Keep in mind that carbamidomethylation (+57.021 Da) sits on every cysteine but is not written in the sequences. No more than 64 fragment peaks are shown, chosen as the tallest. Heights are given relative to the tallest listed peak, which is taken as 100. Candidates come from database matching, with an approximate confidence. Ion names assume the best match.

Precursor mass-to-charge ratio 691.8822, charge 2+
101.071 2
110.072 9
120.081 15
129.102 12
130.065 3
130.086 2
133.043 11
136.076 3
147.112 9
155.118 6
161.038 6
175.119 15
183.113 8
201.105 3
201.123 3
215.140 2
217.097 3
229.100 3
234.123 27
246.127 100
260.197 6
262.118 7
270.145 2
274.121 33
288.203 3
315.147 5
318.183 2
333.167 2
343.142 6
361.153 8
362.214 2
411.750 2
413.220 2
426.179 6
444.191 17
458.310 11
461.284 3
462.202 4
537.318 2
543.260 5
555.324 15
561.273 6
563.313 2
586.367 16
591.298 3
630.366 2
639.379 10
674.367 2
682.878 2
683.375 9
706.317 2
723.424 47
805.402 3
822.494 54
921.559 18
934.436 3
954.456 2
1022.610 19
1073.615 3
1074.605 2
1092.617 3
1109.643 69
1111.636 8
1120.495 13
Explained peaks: y1 (175.119), y2 (288.203), y4 (458.310), y5 (586.367), y6 (723.424), y6++ (362.214), y7 (822.494), y7++ (411.750), y8 (921.559), y8++ (461.284), y9 (1022.610), y10 (1109.643), y10++ (555.324), b2 (274.121), b3 (361.153), b4 (462.202), b5 (561.273), y10-NH3 (1092.617), b3-H2O (343.142), b4-H2O (444.191), b5-H2O (543.260), a1 (133.043), a2 (246.127), prec-H2O++ (682.878), prec-NH3++ (683.375), int(IS-H2O) (183.113), int(IS) (201.123), Q immonium (101.071), H immonium (110.072)
Putative peptide: CISTVVHQGLIR, 0.99
Modified residues: only the fixed ones
Calculated mass: 1381.7500 Da
Precursor error: -0.1 ppm
Share of listed intensity explained: 73%
Bond coverage: 9 of 11

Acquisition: The analysed material came from Homo sapiens. Conditions of this sample: run type: fraction series; strain: Hep3B; material: cells; health: hepatocellular carcinoma; method: Q Exactive, data-dependent LC-MS/MS; fraction: fraction 12. Ions fragmented via HCD.